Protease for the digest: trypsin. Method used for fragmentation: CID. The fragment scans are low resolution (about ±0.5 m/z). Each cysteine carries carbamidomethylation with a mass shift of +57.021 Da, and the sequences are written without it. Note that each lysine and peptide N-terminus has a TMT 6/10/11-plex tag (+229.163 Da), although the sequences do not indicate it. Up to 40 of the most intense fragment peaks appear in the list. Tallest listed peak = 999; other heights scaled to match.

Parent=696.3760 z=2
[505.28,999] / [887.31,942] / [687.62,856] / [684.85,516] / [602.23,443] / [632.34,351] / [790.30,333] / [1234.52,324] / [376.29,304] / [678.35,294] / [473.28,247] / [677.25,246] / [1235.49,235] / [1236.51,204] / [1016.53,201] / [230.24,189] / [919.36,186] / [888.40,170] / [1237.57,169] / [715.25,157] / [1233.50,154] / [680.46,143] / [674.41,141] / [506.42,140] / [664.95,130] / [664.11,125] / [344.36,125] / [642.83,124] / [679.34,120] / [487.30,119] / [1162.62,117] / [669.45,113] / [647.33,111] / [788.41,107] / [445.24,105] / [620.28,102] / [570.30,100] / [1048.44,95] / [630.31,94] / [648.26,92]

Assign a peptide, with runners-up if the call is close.
NEELGDEK - 99%

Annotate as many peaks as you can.
344.36 b1; 376.29 y1; 445.24 a2; 473.28 b2; 487.30 y2-H2O; 505.28 y2; 506.42 y2 isotope; 602.23 b3; 620.28 y3; 677.25 y4; 687.62 precursor-H2O++; 715.25 b4; 790.30 y5; 887.31 b6; 888.40 b6 isotope; 919.36 y6; 1016.53 b7; 1048.44 y7

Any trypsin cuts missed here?
There are none.

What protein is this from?
Leucine-rich repeat and calponin homology domain-containing protein 2 (LRCH2, Q5VUJ6), residues 444 to 451.

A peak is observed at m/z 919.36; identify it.
m/z 919.36 = y6; the last 6 residues (ELGDEK), charge 1+.

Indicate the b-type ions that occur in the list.
b1, b2, b3, b4, b6 and b7.